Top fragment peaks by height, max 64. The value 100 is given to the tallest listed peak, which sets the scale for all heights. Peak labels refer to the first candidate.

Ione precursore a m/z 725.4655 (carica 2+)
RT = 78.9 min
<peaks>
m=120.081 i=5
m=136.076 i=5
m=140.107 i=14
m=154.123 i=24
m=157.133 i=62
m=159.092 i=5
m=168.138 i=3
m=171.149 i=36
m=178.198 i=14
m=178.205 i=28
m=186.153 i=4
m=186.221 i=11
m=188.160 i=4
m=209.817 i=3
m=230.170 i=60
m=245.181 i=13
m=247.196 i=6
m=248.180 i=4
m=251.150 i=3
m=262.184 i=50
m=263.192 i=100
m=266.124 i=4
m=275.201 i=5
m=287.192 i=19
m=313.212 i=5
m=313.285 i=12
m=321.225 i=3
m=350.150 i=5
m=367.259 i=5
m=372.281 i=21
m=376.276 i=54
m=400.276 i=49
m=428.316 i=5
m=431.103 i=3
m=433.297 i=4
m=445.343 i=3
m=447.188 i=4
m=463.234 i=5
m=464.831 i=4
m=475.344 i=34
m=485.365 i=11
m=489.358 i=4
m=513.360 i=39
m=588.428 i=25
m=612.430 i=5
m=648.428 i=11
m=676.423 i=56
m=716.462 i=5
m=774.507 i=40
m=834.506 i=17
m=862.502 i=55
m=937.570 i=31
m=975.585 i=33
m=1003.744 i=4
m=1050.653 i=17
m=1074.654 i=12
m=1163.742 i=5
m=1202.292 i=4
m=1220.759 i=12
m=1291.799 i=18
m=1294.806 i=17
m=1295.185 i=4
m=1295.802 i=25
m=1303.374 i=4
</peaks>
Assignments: 136.08 (Y immonium), 159.09 (W immonium), 230.17 (cleaved tag), 287.19 (b1), 350.15 (int YW), 372.28 (a2), 376.28 (y1), 400.28 (b2), 463.23 (int LYW), 475.34 (y2), 485.37 (a3), 513.36 (b3), 588.43 (y3), 648.43 (a4), 676.42 (b4), 716.46 (prec-H2O(2+)), 774.51 (y4), 834.51 (a5), 862.50 (b5), 937.57 (y5), 975.59 (b6), 1050.65 (y6), 1074.65 (b7), 1163.74 (y7)
Candidates, best first:
1. [TMT6plex]-GLLYWIVK[TMT6plex] | near certain, 99%
Elemental formula: C67[13C]8H118N12[15N]2O14 | Monoisotopic mass: 1448.9161 Da | Bond coverage: 7 of 7 | Protein match: Pro-cathepsin H (Ctsh, P49935) | Residues: 291-298 | Peptide ends: one end was not made by the enzyme | Residues the ladder does not order: none

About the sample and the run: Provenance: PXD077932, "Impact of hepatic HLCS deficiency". The sample was taken from Mus musculus. Conditions of this sample: run type: fraction series; material: liver; genotype: Hlcs floxed; time: 24 h fasted; tmt mix: eGFP-injected control and iCre-injected Hlcs liver knockout; fraction: 23. The protease used was trypsin. The mass spectrometer used was Orbitrap Fusion Lumos, with HCD as the fragmentation method.